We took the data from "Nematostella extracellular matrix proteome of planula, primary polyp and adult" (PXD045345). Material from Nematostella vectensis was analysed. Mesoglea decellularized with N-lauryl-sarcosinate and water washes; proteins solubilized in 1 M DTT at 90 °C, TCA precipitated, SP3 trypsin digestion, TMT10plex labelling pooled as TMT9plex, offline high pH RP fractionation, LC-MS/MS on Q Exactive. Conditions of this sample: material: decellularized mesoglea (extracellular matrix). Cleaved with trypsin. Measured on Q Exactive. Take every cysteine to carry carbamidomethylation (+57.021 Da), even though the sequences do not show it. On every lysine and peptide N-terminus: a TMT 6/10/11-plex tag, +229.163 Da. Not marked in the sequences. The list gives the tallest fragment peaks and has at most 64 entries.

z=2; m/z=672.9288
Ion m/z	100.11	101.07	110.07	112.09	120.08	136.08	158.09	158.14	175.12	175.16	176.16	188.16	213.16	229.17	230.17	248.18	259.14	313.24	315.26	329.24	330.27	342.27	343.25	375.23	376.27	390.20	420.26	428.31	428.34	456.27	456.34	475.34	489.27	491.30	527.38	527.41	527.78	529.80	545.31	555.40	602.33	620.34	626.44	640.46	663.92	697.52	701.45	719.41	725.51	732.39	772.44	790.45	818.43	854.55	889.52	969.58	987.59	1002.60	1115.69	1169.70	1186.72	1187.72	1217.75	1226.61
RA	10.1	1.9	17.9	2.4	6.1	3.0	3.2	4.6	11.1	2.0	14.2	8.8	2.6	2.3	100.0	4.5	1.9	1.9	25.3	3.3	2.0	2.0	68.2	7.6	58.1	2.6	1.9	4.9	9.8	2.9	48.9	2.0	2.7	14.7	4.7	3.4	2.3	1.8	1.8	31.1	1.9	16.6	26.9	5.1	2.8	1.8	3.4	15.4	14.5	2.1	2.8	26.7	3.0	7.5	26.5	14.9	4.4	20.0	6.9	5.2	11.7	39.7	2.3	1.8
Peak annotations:
  376.27 y1
  491.30 y2
  620.34 y3
  719.41 y4
  790.45 y5
  889.52 y6
  1002.60 y7
  343.25 b1
  456.34 b2
  555.40 b3
  626.44 b4
  725.51 b5
  854.55 b6
  969.58 b7
  602.33 y3-18
  772.44 y5-18
  315.26 a1
  428.34 a2
  527.41 a3
  697.52 a5
  663.92 precursor-18^2+
  213.16 internal IV
  230.17 intact tag
Matches:
1) LIVAVEDK | very high
PTMs: only the fixed ones
Molecular formula: C56[13C]8H111N11[15N]2O17
Theoretical neutral mass: 1343.8430 Da
Precursor error: +0.0 ppm
Cleavages seen: 7 of 7
From protein: L-2-hydroxyglutarate dehydrogenase, mitochondrial (v1g172254, A7SMW7)
Observed mass: 1343.843 Da